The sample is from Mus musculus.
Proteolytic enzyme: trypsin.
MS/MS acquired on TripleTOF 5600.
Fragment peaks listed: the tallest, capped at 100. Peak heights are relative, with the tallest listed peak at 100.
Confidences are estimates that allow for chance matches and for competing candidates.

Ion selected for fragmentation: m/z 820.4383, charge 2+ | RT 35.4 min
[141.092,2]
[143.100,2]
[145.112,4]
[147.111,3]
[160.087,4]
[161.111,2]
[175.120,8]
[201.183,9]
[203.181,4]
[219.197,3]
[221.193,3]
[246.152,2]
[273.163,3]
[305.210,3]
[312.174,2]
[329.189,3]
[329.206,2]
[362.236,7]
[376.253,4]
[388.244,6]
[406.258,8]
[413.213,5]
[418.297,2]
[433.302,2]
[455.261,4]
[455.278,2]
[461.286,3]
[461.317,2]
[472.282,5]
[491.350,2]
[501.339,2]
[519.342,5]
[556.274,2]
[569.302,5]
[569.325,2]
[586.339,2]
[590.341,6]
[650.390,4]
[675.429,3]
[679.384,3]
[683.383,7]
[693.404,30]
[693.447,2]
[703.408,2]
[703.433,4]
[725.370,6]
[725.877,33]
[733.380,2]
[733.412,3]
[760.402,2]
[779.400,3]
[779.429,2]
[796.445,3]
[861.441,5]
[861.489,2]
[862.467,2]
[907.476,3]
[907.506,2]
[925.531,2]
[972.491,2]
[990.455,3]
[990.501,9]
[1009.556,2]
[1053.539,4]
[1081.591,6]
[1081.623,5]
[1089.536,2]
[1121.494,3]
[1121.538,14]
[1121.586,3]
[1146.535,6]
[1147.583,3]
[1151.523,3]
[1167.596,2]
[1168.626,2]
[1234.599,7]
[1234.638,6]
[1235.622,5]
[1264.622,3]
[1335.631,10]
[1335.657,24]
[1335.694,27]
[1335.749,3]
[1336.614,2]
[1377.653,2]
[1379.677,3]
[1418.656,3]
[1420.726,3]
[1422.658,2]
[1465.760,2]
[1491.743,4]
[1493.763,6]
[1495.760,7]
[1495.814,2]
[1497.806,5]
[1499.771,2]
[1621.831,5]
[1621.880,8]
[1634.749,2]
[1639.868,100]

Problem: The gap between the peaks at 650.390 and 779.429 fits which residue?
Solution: The separation is 129.039, consistent with glutamate (E) at residue mass 129.043.

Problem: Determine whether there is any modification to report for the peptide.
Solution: Yes, specifically an iTRAQ 8-plex tag on the N-terminus.

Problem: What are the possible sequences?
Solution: (+304.21)-TIMEQFNPSLR
Posterior probability: 99%

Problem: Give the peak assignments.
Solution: [(175.12, "y1"), (472.28, "y4"), (586.34, "y5"), (733.41, "y6"), (861.44, "y7"), (990.50, "y8"), (1121.54, "y9"), (1234.64, "y10"), (406.26, "b1"), (519.34, "b2"), (650.39, "b3"), (779.43, "b4"), (907.48, "b5"), (1465.76, "b10"), (455.26, "y4-NH3"), (569.30, "y5-NH3"), (972.49, "y8-H2O"), (501.34, "b2-H2O"), (1335.66, "b9-NH3"), (491.35, "a2"), (1639.87, "prec")]

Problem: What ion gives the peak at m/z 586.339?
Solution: m/z 586.339 = y5; the last 5 residues (NPSLR), charge 1+.

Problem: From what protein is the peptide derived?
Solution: BAR/IMD domain-containing adapter protein 2 (Baiap2, Q8BKX1), residues 19 to 29.

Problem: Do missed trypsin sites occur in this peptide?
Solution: No missed sites.

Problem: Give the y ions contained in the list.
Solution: y1, y4, y5, y6, y7, y8, y9 and y10.